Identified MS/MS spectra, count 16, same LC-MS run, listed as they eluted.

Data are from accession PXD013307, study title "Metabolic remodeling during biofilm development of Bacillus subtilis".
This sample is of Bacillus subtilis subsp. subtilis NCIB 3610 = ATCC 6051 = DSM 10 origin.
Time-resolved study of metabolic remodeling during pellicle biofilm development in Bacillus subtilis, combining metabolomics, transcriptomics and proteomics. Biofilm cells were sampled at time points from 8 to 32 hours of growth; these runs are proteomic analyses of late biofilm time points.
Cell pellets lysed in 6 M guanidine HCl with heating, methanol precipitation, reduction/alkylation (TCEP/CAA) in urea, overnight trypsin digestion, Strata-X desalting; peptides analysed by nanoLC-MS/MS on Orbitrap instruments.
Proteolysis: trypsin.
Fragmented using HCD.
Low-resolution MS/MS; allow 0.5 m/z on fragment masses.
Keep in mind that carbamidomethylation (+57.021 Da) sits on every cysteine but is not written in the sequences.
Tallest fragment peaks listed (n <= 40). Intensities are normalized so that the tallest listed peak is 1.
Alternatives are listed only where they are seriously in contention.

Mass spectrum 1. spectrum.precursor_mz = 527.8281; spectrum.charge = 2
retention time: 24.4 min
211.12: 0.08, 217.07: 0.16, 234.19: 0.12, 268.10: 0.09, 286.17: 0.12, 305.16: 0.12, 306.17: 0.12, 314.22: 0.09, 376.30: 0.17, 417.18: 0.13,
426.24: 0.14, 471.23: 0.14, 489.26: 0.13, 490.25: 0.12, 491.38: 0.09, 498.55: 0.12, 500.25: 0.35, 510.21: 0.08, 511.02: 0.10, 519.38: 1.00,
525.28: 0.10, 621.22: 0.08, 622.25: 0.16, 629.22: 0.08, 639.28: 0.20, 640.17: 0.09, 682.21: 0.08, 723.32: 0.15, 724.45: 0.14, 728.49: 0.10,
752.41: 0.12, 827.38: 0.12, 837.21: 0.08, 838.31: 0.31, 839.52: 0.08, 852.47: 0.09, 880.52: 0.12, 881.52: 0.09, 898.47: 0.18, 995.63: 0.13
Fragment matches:
mz,ion
629.22,y5
728.49,y6 +V
827.38,y7 +V
898.47,y8 +A
426.24,b4
525.28,b5 +V
639.28,b6 +N
752.41,b7 +L
880.52,b8 +Q
286.17,y2-NH3
211.12,b2-NH3
621.22,b6-H2O
622.25,b6-NH3
852.47,a8
640.17,b6 13C
Candidates, best first: {"RAVVVNLQR": "99%"}

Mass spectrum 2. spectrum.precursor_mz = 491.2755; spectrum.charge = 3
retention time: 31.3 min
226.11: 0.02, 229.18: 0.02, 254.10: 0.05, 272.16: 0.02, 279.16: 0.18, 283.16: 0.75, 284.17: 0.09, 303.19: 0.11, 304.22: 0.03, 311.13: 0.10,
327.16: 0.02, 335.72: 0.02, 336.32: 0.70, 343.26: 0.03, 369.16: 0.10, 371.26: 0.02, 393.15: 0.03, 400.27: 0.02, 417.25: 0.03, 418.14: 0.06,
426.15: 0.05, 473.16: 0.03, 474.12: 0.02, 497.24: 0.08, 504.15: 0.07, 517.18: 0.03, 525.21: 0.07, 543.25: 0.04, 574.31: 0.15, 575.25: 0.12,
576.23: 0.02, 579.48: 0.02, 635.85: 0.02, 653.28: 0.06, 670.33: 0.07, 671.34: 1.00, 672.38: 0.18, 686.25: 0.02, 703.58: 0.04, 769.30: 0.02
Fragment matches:
mz,ion
417.25,y3 +LER
504.15,y4 +S
426.15,b4
670.33,b6 +ED
335.72,b6++
769.30,b7 +V
Candidates, best first: {"AIIKEDVQASLER": "90%"}

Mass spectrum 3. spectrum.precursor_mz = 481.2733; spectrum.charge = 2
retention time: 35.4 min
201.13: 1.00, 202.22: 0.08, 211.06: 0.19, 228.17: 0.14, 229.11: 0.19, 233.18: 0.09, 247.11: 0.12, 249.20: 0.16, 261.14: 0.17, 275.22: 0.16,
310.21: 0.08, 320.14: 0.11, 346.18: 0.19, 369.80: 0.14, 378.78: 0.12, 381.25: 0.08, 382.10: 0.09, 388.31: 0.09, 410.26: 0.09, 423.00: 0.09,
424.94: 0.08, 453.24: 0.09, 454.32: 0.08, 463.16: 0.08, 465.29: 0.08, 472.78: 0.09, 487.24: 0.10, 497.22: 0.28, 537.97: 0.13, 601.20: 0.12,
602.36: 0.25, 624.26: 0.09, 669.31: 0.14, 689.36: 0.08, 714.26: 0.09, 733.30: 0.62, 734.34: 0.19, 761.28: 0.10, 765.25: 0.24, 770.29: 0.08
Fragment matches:
mz,ion
275.22,y2 +KK
388.31,y3 +I
487.24,y4 +V
602.36,y5 +D
733.30,y6 +M
229.11,b2 +DI
211.06,b2-H2O
669.31,b6-H2O
201.13,a2
734.34,y6 13C
Candidates, best first: {"DIMDVIKK": "99%"}

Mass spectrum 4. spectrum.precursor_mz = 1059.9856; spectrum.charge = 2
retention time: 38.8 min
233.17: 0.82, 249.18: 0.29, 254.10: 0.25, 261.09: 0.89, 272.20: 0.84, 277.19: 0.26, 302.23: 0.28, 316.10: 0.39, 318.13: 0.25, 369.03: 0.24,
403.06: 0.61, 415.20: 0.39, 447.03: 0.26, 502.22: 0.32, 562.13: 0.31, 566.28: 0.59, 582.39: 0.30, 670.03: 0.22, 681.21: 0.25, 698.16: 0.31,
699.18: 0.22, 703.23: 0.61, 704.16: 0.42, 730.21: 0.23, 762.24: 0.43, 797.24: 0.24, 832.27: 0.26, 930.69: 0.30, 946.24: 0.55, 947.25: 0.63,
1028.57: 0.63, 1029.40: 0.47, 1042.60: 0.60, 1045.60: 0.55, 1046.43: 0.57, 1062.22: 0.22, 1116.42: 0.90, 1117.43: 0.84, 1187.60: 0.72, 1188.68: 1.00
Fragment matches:
mz,ion
272.20,y2 +PR
403.06,y3 +M
566.28,y4 +Y
703.23,y5 +H
832.27,y6 +E
946.24,y7 +N
1045.60,y8 +V
1116.42,y9 +A
1187.60,y10 +A
261.09,b2 +M(+15.99)L
318.13,b3 +G
447.03,b4 +E
562.13,b5 +D
762.24,b7 +EA
254.10,y2-H2O
233.17,a2
Candidates, best first: {"M(+15.99)LGEDEAVAAAVNEHYMPR": "99%"}

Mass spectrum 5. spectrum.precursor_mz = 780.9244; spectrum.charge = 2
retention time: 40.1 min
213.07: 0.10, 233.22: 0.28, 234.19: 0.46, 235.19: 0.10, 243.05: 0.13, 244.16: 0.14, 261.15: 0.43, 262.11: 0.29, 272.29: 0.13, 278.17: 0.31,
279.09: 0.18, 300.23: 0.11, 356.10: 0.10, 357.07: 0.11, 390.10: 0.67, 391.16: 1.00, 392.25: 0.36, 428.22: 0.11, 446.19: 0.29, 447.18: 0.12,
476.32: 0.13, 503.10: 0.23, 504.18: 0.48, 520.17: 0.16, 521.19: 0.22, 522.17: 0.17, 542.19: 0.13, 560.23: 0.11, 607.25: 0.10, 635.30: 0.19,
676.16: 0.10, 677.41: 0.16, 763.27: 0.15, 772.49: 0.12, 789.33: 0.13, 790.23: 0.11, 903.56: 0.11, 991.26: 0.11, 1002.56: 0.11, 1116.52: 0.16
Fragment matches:
mz,ion
234.19,y2 +SK
446.19,y4 +PD
560.23,y5 +N
676.16,b5
789.33,b6 +L
428.22,y4-H2O
542.19,y5-H2O
Candidates, best first: {"QRYLDLIVNPDSK": "90%"}

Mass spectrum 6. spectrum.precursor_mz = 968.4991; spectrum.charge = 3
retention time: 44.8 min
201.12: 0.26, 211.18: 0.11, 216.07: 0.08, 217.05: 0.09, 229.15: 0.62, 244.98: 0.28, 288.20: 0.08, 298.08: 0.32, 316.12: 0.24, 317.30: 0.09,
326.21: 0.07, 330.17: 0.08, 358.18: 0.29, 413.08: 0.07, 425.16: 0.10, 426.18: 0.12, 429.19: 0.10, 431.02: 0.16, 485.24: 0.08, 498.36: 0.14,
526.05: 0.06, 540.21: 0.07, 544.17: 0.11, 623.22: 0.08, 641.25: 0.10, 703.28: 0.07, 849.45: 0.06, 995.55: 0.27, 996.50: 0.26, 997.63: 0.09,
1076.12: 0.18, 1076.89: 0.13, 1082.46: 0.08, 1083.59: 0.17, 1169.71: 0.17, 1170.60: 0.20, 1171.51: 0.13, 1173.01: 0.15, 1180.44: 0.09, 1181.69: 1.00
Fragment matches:
mz,ion
485.24,y4
995.55,y9
1169.71,y11 +SS
1180.44,y21++
849.45,y23+++ +AD
229.15,b2 +LD
358.18,b3 +E
429.19,b4 +A
544.17,b5 +D
641.25,b6 +P
1083.59,b10
211.18,b2-H2O
623.22,b6-H2O
201.12,a2
330.17,a3
498.36,y9++ or y14-H2O+++
Candidates, best first: {"LDEADPISQNYFLEVSSPGAERPLKK": "90%"}

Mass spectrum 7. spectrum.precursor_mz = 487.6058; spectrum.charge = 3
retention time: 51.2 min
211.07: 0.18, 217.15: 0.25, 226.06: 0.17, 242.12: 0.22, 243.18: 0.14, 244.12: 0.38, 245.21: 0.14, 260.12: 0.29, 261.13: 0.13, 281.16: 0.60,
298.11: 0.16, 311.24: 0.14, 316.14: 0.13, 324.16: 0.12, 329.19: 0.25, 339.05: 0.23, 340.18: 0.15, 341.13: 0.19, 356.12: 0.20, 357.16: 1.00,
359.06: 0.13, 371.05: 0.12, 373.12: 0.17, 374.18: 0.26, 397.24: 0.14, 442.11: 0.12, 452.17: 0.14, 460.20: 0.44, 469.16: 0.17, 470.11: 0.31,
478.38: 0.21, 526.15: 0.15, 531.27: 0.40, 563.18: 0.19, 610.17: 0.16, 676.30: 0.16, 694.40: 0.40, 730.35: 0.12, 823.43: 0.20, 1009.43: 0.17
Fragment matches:
mz,ion
260.12,y2 +LK
373.12,y3 +I
460.20,y4 +S
531.27,y5 +A
694.40,y6 +Y
823.43,y7 +E
1009.43,y9 +GE
610.17,y11++ +PL
339.05,b4
452.17,b5 +L
356.12,y3-NH3
676.30,y6-H2O
242.12,b3 or y2-H2O
Candidates, best first: {"GLAPLGEEYASILK": "99%"}

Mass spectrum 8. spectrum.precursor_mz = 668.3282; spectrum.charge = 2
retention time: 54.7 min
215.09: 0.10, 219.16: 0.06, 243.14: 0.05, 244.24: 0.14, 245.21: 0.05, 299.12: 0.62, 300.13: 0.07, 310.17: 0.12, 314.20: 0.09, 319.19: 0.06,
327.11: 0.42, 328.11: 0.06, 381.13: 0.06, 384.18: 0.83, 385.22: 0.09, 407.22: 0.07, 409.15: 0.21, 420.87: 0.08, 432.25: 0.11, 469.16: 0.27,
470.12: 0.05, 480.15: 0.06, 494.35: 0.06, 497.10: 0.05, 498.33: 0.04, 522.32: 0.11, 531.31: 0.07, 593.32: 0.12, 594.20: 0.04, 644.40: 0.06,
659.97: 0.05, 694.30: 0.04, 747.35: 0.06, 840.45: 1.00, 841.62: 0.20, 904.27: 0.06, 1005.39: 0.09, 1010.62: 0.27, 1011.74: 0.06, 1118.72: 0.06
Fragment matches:
mz,ion
244.24,y2 +PK
407.22,y3 +Y
593.32,y4 +W
219.16,b2 +MS
314.20,b3-H2O
594.20,y4 13C
Candidates, best first: {"MSLTFYWYPK": "90%"}

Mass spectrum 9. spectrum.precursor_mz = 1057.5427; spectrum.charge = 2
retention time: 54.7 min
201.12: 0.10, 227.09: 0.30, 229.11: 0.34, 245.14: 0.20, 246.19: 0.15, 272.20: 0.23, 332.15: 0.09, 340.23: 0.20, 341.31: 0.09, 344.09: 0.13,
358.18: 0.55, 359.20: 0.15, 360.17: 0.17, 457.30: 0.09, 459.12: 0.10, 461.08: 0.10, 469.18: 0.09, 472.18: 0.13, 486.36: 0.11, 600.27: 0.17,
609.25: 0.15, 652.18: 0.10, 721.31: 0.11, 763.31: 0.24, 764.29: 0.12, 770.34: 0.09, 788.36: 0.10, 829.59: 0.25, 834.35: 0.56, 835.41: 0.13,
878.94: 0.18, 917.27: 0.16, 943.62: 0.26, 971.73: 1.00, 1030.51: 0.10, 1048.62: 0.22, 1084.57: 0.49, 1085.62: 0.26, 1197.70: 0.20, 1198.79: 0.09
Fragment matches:
mz,ion
472.18,y4
600.27,y5 +Q
763.31,y6 +Y
834.35,y7 +A
971.73,y8 +H
1084.57,y9 +L
1197.70,y10 +I
721.31,y12++ +DE
829.59,y14++ +TD
943.62,y16++ +EV
229.11,b2 +ID
358.18,b3 +E
457.30,b4 +V
788.36,b7 +TDD
917.27,b8 +E
1030.51,b9 +I
340.23,b3-H2O
770.34,b7-H2O
201.12,a2
1048.62,prec-H2O++
764.29,y6 13C
835.41,y7 13C
1085.62,y9 13C
1198.79,y10 13C
Candidates, best first: {"IDEVTDDEILHAYQLIAR": "99%"}

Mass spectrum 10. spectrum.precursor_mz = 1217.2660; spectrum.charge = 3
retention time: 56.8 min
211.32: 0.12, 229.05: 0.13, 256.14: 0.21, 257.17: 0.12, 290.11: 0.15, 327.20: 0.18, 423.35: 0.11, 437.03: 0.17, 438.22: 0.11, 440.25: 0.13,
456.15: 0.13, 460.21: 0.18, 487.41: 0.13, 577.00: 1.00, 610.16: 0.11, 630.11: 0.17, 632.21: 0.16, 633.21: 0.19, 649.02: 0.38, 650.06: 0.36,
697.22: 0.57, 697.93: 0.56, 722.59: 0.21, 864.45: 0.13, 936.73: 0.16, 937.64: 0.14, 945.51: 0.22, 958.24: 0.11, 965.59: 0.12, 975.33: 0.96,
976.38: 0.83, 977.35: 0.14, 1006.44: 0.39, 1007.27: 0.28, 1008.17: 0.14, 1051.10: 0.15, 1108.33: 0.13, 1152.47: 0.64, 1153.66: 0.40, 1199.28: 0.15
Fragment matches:
mz,ion
290.11,y2 +DR
437.03,y3 +F
864.45,y7
1006.44,y9 +AA
945.51,y17++
633.21,b5
975.33,b8 +IND
697.22,b11++ +FRD
1051.10,b17++
1108.33,b18++ +N
1007.27,y9 13C
Candidates, best first: {"RLAYEINDFRDGFYQIVNVQSDAAAVQEFDR": "90%"}

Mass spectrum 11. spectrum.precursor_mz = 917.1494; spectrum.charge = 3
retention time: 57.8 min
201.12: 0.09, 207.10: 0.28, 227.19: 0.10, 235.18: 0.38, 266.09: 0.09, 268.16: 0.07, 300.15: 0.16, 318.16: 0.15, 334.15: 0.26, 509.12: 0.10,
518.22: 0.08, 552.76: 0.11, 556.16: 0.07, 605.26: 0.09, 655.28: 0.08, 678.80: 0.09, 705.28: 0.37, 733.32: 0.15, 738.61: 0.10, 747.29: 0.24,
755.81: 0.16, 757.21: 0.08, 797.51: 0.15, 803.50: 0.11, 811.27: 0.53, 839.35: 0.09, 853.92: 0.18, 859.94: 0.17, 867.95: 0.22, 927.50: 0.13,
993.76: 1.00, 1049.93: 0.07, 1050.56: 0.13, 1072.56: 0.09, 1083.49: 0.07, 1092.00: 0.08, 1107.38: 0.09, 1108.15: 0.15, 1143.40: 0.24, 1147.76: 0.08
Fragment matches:
mz,ion
757.21,y6
927.50,y8 +GL
1083.49,y10 +GV
803.50,y15++
859.94,y16++ +I
993.76,y19++ +PGL
1050.56,y20++ +L
1107.38,y21++ +D
1143.40,y22++ +A
839.35,y24+++ +VM
235.18,b2 +SF
334.15,b3 +V
518.22,b5-H2O
207.10,a2
Candidates, best first: {"SFVMADLPGLIEGAHQGVGLGHQFLR": "90%"}

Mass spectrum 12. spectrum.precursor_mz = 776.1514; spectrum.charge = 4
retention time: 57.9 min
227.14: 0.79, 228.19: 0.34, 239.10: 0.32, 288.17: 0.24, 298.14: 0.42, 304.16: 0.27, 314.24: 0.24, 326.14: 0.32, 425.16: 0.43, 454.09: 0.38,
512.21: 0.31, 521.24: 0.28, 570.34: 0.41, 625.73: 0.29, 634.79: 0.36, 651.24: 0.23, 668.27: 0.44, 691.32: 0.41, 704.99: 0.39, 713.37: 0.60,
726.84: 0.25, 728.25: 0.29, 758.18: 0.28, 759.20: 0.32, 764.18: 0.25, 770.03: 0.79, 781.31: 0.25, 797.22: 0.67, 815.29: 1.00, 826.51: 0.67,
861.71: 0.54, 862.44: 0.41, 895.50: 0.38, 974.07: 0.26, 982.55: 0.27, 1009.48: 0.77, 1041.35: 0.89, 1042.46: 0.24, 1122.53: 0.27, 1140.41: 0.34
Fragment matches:
mz,ion
651.24,y5
326.14,y5++
764.18,y6 +I
704.99,y12++
861.71,y15++ +VTL
974.07,y17++ +KP
797.22,y21+++
713.37,b7
826.51,b8 +I
521.24,y4-NH3
Candidates, best first: {"DPNTAVDISEIKPVTLPTDEDSILEYVK": "90%"}

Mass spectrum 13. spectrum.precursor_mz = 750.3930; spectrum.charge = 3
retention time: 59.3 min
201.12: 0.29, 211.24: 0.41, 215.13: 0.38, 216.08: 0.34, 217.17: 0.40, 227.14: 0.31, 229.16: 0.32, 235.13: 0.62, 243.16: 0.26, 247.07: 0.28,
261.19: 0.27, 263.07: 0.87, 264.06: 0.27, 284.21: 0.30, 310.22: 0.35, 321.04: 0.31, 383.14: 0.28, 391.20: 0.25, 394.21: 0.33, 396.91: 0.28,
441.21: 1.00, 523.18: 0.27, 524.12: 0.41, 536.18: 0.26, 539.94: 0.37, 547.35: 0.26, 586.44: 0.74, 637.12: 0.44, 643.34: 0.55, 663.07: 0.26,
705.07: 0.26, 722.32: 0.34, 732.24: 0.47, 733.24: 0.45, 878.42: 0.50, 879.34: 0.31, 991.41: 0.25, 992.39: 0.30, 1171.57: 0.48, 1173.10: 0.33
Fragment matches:
mz,ion
663.07,y5
1171.57,y10
586.44,y10++
263.07,b2 +YV
523.18,b4 +IF
637.12,b6 +GG
539.94,b10++
235.13,a2
Candidates, best first: {"YVIFGGEALQPGLLQSWNEK": "90%"}

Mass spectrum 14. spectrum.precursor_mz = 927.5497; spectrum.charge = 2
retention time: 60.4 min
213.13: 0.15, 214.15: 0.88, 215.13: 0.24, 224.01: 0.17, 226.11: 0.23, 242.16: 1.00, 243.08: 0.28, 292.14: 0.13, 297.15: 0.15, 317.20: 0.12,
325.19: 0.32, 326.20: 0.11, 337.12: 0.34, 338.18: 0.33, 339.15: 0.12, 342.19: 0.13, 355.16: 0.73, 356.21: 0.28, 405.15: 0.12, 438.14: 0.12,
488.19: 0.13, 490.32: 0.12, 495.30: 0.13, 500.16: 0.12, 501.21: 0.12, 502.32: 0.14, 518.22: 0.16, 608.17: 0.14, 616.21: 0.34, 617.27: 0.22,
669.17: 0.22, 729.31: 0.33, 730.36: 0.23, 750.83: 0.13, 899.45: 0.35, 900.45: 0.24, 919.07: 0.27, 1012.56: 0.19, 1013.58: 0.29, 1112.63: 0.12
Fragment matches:
mz,ion
317.20,y3 +LGK
502.32,y5 +GQ
616.21,y7 +GG
729.31,y8 +I
899.45,y10 +GI
750.83,y16++
242.16,b2 +QI
355.16,b3 +I
518.22,b4 +Y
224.01,b2-H2O
337.12,b3-H2O
500.16,b4-H2O
214.15,a2
490.32,a4
1012.56,y11 or b10
900.45,y10 13C
Candidates, best first: {"QIIYPGAVIGIIGGGQLGK": "99%"}

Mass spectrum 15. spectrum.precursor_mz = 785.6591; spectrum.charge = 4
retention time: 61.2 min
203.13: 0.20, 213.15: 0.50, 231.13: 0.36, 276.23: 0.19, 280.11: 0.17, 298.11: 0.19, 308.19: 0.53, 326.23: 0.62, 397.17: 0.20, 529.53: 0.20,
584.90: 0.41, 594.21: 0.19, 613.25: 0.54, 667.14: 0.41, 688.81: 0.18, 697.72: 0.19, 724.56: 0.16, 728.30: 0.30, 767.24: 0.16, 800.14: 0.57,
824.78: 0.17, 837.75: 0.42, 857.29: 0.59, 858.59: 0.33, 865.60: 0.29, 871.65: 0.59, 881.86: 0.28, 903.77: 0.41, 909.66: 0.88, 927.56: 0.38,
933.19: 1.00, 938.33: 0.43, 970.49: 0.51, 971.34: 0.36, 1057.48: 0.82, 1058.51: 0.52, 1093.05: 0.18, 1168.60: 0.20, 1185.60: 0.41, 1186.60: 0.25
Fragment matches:
mz,ion
613.25,y4
728.30,y5 +D
857.29,y6 +E
970.49,y7 +I
1057.48,y8 +S
1185.60,y9 +Q
767.24,y12++ +EAF
824.78,y13++ +D
881.86,y14++ +N
938.33,y15++ +L
1093.05,y18++ +PLV
837.75,y21+++ +LGR
933.19,y24+++ +ANT
231.13,b2 +ET
1168.60,y9-NH3
397.17,b4-H2O
203.13,a2
800.14,y20+++ or b8
971.34,y7 13C
1058.51,y8 13C
1186.60,y9 13C
Candidates, best first: {"ETIANTLGRPLVLNDEAFQSIEDYFKR": "99%"}

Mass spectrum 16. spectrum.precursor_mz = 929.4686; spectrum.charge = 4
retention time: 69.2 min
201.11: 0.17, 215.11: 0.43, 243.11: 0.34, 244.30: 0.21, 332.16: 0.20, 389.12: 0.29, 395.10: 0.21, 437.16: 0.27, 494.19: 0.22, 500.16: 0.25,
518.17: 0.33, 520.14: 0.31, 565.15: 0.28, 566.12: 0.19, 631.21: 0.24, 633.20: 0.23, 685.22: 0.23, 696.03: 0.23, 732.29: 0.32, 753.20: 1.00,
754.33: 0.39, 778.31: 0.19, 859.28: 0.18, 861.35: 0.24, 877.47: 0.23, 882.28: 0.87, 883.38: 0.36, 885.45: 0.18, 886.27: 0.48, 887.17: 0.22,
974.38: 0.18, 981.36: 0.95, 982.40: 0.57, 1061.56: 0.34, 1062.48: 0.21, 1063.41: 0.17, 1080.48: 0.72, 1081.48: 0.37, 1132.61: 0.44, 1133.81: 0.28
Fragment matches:
mz,ion
520.14,y4
633.20,y5 +L
732.29,y6 +V
861.35,y7 +E
974.38,y8 +L
1061.56,y9 +S
1132.61,y10 +A
243.11,b2 +EI
886.27,b18++
395.10,b4-H2O
494.19,b5-H2O
877.47,b18-H2O++
215.11,a2
1062.48,y9 13C
1133.81,y10 13C
Candidates, best first: {"EILGVFNPGSHGSTFGGNPLACAVSIASLEVLEDEK": "90%"}